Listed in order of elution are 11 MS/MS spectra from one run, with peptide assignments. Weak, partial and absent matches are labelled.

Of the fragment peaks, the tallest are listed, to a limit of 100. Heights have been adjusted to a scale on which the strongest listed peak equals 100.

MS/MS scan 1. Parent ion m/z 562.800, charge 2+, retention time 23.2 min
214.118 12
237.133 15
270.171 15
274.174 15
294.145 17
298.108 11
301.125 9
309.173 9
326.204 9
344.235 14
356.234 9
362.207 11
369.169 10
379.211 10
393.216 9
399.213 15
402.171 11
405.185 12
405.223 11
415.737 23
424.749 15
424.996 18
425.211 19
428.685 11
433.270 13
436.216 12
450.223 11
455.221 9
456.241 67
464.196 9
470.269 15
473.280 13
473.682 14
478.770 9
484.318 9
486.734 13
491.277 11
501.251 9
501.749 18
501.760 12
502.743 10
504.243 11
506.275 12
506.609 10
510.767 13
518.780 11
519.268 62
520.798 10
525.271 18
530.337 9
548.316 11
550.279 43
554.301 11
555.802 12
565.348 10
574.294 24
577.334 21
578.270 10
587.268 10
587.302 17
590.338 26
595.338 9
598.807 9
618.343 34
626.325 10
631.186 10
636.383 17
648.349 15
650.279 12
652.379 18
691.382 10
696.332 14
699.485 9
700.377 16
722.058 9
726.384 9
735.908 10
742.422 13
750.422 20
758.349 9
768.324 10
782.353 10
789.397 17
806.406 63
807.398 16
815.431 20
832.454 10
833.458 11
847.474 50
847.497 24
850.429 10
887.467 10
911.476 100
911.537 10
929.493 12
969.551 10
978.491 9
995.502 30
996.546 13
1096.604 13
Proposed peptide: NVPNLH[Carbamidomethyl]VM[Oxidation]K
Match confidence: 90%
Peak labels: {"214.118": "b2", "294.145": "y2", "393.216": "y3", "425.211": "b4", "456.241": "y7 2+", "587.302": "y4", "636.383": "y5-CH4SO", "700.377": "y5", "750.422": "y6-CH4SO", "847.474": "y7-CH4SO", "911.476": "y7", "978.491": "b8"}

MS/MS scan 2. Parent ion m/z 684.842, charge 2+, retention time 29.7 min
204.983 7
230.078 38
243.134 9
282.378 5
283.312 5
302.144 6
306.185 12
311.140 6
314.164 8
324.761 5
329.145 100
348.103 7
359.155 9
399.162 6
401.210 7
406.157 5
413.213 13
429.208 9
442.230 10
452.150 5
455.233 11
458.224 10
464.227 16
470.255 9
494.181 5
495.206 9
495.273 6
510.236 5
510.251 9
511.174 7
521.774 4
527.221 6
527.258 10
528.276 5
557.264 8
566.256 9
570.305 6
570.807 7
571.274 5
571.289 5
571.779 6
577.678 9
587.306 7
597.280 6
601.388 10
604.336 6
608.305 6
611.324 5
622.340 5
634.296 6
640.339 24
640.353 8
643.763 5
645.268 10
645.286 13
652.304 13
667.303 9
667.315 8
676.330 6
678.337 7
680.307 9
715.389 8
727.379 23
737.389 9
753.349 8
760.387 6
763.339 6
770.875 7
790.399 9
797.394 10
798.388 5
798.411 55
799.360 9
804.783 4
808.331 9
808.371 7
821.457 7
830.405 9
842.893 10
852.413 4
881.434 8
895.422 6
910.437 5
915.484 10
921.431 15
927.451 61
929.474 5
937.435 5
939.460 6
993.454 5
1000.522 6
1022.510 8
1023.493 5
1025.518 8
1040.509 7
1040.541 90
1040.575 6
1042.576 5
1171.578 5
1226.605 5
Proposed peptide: [Carbamidomethyl]-DGVIEASINHEK
Match confidence: 70%
Runners-up: another sequence or form - 30%
Peak labels: {"230.078": "b2", "243.134": "int. IE", "311.140": "b3-H2O", "329.145": "b3", "413.213": "y3", "442.230": "b4", "455.233": "y8-H2O 2+", "464.227": "y8 2+", "510.236": "y4-NH3", "527.258": "y4", "570.305": "y10 2+", "570.807": "y10 2+ 13C", "571.274": "b5", "622.340": "y5-H2O", "640.339": "y5", "676.330": "precursor-NH3 2+", "727.379": "y6", "798.411": "y7", "910.437": "y8-NH3", "927.451": "y8", "939.460": "b9-NH3", "1022.510": "y9-H2O", "1023.493": "y9-NH3", "1040.541": "y9"}

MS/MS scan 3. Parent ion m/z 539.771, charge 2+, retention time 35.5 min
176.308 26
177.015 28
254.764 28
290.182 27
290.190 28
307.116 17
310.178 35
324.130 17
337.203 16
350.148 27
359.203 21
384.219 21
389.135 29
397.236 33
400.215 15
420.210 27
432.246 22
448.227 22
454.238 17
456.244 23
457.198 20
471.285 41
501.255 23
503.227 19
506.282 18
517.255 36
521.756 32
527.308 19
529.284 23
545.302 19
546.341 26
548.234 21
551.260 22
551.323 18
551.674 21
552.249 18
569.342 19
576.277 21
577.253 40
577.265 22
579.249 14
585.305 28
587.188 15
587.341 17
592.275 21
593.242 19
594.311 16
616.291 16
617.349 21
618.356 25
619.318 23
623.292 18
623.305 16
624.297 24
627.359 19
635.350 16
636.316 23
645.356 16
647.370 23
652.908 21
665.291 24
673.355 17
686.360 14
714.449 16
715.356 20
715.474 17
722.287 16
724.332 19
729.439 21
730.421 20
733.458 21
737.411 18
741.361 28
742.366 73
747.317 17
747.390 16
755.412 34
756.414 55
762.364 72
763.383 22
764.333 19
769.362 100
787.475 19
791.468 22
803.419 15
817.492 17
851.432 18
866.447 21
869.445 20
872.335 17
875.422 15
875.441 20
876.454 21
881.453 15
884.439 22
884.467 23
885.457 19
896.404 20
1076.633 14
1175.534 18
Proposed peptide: [Carbamidomethyl]-HEGLGAFYK
Match confidence: 20%
Runners-up: H[Carbamidomethyl]EGLGAFYK - 15%; another sequence or form - 65%
Peak labels, taking the likeliest candidate: {"310.178": "y2", "324.130": "b2", "551.260": "b5", "585.305": "y5", "755.412": "y7", "769.362": "b7", "866.447": "y8-H2O", "884.439": "y8"}

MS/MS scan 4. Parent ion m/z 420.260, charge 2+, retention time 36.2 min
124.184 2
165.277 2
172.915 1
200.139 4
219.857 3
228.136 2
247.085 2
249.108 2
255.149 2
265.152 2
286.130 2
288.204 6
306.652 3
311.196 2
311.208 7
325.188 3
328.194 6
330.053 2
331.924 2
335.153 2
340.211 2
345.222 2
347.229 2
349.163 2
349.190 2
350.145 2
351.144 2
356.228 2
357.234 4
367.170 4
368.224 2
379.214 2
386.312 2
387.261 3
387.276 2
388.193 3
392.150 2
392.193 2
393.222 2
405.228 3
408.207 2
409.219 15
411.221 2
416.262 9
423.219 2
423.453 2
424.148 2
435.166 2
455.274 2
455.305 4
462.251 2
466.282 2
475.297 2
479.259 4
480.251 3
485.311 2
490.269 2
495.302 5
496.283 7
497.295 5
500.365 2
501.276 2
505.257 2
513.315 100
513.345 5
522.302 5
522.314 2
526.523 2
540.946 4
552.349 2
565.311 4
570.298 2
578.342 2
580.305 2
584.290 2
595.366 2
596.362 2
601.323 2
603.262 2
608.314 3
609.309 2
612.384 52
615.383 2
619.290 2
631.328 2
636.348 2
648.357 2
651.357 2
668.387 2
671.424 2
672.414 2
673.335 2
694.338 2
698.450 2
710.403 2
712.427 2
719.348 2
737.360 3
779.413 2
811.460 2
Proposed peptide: [Carbamidomethyl]-GLVPAGIR
Match confidence: 70%
Runners-up: another sequence or form - 30%
Peak labels: {"200.139": "a2", "228.136": "b2", "288.204": "y2", "325.188": "int. VPAG", "328.194": "y3-NH3", "345.222": "y3", "416.262": "y4", "496.283": "y5-NH3", "513.315": "y5", "595.366": "y6-NH3", "612.384": "y6"}

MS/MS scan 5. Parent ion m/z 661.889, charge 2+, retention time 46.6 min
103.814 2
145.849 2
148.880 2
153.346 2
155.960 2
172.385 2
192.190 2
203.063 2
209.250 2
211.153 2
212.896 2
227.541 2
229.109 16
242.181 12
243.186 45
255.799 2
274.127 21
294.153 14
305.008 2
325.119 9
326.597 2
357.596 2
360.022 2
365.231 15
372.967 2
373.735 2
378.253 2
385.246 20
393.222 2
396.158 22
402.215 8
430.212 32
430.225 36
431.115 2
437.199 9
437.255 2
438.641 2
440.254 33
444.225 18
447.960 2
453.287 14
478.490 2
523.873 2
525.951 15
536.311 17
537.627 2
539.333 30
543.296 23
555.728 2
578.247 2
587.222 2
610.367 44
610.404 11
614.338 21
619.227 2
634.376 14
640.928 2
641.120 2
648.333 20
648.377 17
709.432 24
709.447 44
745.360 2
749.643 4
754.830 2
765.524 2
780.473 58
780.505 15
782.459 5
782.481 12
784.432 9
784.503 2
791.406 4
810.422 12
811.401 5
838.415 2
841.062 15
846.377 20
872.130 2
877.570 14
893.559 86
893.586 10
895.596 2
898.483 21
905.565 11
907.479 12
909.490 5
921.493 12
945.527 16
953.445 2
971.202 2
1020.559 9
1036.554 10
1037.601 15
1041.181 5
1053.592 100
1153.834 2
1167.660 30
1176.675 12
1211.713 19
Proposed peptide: [Carbamidomethyl]-VLC[Carbamidomethyl]LAVAVGHVK
Match confidence: 70%
Runners-up: another sequence or form - 30%
Peak labels: {"365.231": "y3-H2O", "393.222": "int. VGHV", "402.215": "a3", "430.212": "b3", "440.254": "y4", "444.225": "int. C[Carbamidomethyl]LAV", "539.333": "y5", "543.296": "b4", "610.367": "y6", "614.338": "b5", "709.432": "y7", "780.473": "y8", "784.432": "b7", "893.559": "y9", "1036.554": "y10-NH3", "1053.592": "y10", "1176.675": "b11"}

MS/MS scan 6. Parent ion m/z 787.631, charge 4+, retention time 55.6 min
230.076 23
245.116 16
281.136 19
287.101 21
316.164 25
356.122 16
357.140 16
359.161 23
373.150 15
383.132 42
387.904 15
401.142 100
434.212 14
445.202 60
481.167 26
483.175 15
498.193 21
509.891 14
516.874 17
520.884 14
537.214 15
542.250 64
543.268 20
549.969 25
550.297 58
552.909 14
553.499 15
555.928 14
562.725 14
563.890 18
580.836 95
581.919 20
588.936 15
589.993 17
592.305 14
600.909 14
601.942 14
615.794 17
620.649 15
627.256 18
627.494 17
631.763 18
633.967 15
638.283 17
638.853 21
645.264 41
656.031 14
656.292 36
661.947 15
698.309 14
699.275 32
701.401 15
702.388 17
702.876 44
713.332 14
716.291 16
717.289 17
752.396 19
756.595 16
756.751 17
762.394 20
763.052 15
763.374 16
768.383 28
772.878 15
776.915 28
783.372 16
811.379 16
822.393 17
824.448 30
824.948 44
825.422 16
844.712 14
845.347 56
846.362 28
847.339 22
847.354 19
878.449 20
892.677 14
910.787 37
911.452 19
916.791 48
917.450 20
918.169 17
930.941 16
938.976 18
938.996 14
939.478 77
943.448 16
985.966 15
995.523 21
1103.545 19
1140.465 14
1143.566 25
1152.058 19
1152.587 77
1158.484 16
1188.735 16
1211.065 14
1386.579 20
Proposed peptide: [Carbamidomethyl]-DGGNPFAEPSELDNPFQDPAVIQHRPSR
Match confidence: 65%
Runners-up: another sequence or form - 35%
Peak labels: {"230.076": "b2", "287.101": "b3", "316.164": "int. PFA", "373.150": "a4", "383.132": "b4-H2O", "401.142": "b4", "481.167": "b5-NH3", "498.193": "b5", "542.250": "int. PSELD", "549.969": "y14 3+", "580.836": "y10 2+", "627.256": "b6-H2O", "645.264": "b6", "656.292": "int. PSELDN", "699.275": "b7-NH3", "702.388": "y12 2+", "716.291": "b7", "768.383": "y20 3+", "783.372": "precursor-NH3 4+", "824.448": "y14 2+", "824.948": "y14 2+ 13C", "845.347": "b8", "938.976": "y16 2+", "995.523": "y17 2+", "1103.545": "y19 2+", "1140.465": "b11-H2O", "1143.566": "y20-NH3 2+", "1152.058": "y20 2+", "1158.484": "b11", "1386.579": "b13"}

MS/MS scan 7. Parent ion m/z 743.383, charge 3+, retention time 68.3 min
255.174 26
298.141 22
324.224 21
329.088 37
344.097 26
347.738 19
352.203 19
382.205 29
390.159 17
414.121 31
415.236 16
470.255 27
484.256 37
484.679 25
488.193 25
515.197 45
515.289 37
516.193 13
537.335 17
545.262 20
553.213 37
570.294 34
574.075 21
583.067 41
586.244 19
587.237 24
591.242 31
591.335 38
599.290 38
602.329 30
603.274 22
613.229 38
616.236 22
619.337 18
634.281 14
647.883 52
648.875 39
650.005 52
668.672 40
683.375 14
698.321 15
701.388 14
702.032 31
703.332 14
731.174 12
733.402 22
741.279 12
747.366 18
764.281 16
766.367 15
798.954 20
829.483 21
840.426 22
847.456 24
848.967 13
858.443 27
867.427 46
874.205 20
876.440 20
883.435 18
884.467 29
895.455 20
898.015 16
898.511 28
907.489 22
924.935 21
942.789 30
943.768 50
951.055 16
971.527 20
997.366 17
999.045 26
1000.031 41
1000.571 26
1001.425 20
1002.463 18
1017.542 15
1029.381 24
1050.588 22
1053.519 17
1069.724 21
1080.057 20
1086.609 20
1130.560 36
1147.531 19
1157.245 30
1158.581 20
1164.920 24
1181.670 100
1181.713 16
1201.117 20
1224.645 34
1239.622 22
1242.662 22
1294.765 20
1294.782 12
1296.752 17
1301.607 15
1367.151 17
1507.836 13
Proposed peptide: AC[Carbamidomethyl]DSVTSNVLPLLLEQFH[Carbamidomethyl]K
Match confidence: 35%
Runners-up: another sequence or form - 65%
Peak labels: {"329.088": "b3-H2O", "470.255": "y3-H2O", "515.197": "b5-H2O", "591.335": "y9 2+", "599.290": "y4-NH3", "616.236": "b6-H2O", "647.883": "y10 2+", "840.426": "y6-H2O", "858.443": "y6", "898.015": "y15 2+", "898.511": "y15 2+ 13C", "971.527": "y7", "999.045": "y17 2+", "1181.670": "y9", "1239.622": "b12-H2O", "1294.765": "y10", "1507.836": "y12"}

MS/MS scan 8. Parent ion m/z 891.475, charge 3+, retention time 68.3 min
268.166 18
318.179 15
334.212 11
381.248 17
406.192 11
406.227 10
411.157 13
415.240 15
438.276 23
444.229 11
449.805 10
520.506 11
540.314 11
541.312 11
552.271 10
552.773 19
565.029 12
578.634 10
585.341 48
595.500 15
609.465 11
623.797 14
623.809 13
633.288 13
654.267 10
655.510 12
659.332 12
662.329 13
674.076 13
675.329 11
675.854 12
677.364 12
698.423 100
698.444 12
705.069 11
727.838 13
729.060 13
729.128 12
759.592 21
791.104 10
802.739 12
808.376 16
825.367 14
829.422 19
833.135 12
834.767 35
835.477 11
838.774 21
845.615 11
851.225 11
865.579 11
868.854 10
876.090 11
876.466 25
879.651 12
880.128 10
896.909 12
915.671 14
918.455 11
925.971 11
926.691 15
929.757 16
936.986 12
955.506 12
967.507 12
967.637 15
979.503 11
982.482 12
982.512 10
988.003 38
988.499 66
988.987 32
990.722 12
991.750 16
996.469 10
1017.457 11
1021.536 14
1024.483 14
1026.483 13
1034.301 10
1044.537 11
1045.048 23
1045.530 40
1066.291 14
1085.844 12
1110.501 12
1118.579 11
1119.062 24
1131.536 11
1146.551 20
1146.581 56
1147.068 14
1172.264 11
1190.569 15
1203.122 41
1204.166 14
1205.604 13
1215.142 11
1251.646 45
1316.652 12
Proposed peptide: [Carbamidomethyl]-IPIGFIPLGETSSLSHTLFAESGNK
Match confidence: 40%
Runners-up: another sequence or form - 60%
Peak labels: {"268.166": "b2", "318.179": "y3", "381.248": "b3", "438.276": "b4", "552.271": "y10 2+", "585.341": "b5", "698.423": "b6", "834.767": "y24 3+", "988.003": "y19 2+", "988.499": "y19 2+ 13C", "1044.537": "y20 2+", "1045.048": "y20 2+ 13C", "1146.581": "y22 2+", "1190.569": "y11", "1203.122": "y23 2+", "1251.646": "y24 2+"}

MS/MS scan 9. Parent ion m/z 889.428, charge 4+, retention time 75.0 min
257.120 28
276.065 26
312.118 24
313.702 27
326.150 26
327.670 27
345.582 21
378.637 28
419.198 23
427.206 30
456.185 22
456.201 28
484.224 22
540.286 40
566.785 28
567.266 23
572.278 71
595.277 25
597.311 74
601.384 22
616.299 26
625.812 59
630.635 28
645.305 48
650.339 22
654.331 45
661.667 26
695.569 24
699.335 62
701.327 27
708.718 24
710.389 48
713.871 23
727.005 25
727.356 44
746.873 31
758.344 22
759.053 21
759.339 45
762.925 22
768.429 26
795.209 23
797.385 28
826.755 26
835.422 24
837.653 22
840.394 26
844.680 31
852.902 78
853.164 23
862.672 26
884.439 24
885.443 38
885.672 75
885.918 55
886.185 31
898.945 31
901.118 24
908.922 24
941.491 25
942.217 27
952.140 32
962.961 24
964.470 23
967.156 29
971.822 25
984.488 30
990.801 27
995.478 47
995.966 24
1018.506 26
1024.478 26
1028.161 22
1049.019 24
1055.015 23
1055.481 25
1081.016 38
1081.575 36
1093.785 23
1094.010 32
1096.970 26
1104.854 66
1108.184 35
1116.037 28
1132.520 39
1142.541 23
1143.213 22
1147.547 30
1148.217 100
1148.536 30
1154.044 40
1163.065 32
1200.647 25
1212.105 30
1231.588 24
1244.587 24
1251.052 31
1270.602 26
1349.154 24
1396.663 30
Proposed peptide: FPNNVEPVTNHFITQWLND[Carbamidomethyl]VDC[Carbamidomethyl]FLGLHDR
Match confidence: 40%
Runners-up: another sequence or form - 60%
Peak labels: {"427.206": "y3", "456.185": "b4-NH3", "540.286": "y4", "572.278": "b5", "597.311": "y5", "616.299": "y10 2+", "701.327": "b6", "710.389": "y6", "746.873": "b13-NH3 2+", "759.339": "y12 2+", "797.385": "b14-NH3 2+", "908.922": "y14 2+", "952.140": "y23 3+", "962.961": "b16 2+", "1028.161": "y25 3+", "1132.520": "y9", "1154.044": "b19-NH3 2+", "1212.105": "b20 2+", "1231.588": "y10", "1270.602": "y20-NH3 2+", "1396.663": "b12"}

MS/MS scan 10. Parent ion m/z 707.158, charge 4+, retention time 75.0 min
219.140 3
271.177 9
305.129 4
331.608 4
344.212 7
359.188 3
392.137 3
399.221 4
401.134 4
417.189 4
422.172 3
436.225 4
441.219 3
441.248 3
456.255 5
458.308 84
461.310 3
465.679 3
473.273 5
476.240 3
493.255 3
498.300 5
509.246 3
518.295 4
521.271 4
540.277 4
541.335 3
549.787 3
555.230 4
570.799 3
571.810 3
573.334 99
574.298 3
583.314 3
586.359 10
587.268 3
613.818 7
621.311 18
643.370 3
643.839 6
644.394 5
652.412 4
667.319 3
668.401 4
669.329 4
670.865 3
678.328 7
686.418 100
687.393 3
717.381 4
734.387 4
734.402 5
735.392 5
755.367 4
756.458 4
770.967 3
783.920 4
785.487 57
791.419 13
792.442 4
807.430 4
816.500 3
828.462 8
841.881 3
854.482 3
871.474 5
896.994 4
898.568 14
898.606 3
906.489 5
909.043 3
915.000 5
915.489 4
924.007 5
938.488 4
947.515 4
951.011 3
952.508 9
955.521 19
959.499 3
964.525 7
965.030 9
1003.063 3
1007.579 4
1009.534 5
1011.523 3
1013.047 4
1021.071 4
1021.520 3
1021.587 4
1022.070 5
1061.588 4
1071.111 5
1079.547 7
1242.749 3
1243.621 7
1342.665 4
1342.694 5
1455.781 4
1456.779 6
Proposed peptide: no reliable match

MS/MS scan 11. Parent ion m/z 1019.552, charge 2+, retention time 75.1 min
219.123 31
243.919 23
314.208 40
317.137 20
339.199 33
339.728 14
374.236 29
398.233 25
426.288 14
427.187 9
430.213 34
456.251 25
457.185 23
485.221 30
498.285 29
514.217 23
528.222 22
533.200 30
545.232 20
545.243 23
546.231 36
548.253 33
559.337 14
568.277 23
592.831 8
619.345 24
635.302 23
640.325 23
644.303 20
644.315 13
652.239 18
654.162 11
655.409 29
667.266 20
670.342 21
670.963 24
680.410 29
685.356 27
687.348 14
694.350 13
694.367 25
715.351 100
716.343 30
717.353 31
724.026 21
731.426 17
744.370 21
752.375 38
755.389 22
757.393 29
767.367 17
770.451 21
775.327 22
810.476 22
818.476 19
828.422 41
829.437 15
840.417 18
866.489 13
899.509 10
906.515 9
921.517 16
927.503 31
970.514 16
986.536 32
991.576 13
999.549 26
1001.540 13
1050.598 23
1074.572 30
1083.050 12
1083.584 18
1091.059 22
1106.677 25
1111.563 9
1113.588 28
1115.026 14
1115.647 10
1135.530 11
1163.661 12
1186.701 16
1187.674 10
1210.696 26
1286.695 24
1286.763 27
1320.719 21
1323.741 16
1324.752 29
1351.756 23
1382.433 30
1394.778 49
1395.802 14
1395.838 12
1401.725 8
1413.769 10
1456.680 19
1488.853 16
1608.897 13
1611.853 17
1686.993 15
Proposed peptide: [Carbamidomethyl]-VC[Carbamidomethyl]LDVAIVFVIYDEVVK
Match confidence: 70%
Runners-up: another sequence or form - 30%
Peak labels: {"430.213": "b3", "545.243": "b4", "644.303": "b5", "687.348": "a6", "715.351": "b6", "752.375": "y6", "828.422": "b7", "899.509": "a8", "927.503": "b8", "1074.572": "b9", "1210.696": "y10", "1286.695": "b11", "1323.741": "y11", "1394.778": "y12", "1608.897": "y14"}

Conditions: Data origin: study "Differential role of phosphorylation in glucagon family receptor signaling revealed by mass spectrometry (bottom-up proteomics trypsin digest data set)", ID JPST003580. Sample species: Homo sapiens. The study asks which C-terminal tail residues of glucagon-family class B1 GPCRs (GCGR, GIPR, GLP-1R) become phosphorylated after agonist stimulation. In this bottom-up dataset, HEK293-derived cells transiently expressing FLAG-tagged GCGR or GIPR were stimulated for 10 min with 1 µM native peptide agonist or DMSO vehicle. In a further GCGR experiment, cells were treated with a biotinylated agonist or antagonist and the receptor was enriched on streptavidin. Receptors were immunoprecipitated or enriched and digested with trypsin for phosphopeptide quantification. Sample details: strain: FreeStyle 293-F; material: cells; treatment: glucagon (1-29); dose: 1 µM; time: 10 min. Digestion: trypsin.